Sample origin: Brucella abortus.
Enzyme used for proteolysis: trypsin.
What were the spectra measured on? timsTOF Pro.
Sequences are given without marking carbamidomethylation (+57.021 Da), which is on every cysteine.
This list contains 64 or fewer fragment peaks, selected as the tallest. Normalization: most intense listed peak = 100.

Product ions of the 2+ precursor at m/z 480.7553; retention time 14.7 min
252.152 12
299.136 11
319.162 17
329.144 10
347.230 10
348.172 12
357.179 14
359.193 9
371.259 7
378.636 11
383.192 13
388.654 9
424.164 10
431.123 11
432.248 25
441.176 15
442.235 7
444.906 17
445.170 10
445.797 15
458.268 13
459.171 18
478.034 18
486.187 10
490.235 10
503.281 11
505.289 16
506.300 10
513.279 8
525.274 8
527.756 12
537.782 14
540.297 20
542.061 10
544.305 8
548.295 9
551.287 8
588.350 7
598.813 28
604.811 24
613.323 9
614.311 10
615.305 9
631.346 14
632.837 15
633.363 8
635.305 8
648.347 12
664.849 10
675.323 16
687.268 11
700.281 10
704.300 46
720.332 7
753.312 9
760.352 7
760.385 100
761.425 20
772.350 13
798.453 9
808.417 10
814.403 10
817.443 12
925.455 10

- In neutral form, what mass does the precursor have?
  The calculation (m/z − 1.00728) × 2 returns 959.496 Da.

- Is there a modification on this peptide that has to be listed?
  No, none.

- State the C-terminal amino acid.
  Residue: lysine (K).

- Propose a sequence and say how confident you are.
  1. TVEQALGDK (almost certain)

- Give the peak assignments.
  m/z 760.39: y7
m/z 432.25: y4
m/z 319.16: y3
m/z 357.18: VEQ internal
m/z 631.35: y6
m/z 503.28: y5
m/z 329.14: EQA internal
m/z 814.40: b8
m/z 614.31: y6-17
m/z 613.32: y6-18
m/z 442.24: EQAL internal